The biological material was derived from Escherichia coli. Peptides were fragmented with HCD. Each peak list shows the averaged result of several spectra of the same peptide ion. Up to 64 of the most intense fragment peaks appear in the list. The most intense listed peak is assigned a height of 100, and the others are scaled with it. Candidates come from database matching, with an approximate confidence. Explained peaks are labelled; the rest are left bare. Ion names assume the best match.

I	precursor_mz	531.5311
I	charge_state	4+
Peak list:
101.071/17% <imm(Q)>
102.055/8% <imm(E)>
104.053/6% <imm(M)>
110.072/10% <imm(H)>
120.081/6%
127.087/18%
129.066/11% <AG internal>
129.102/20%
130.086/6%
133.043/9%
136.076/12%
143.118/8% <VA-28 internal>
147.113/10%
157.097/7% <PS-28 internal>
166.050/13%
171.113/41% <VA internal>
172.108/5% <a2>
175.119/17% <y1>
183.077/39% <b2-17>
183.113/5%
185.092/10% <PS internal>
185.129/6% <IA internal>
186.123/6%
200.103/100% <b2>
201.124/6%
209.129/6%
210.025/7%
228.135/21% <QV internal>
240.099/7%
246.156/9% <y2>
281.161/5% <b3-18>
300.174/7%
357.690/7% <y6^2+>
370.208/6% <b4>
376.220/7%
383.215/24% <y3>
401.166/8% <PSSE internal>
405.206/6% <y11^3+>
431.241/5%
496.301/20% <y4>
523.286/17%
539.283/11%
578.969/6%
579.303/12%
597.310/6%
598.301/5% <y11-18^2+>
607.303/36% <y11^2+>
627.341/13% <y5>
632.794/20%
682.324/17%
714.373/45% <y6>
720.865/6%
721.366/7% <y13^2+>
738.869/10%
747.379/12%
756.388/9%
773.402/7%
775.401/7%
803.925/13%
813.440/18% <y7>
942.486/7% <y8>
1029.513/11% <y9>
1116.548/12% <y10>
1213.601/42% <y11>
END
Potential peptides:
1. AQVAQIAGK[Carbamyl]PSSEVSMIHAR, secure, 99%
Formula: C89H151N29O29S
Share of listed intensity explained: 66%
Species: Escherichia coli
Residues whose order the peaks leave open: A1-Q2, V3-A4, Q5-A7, G8-K9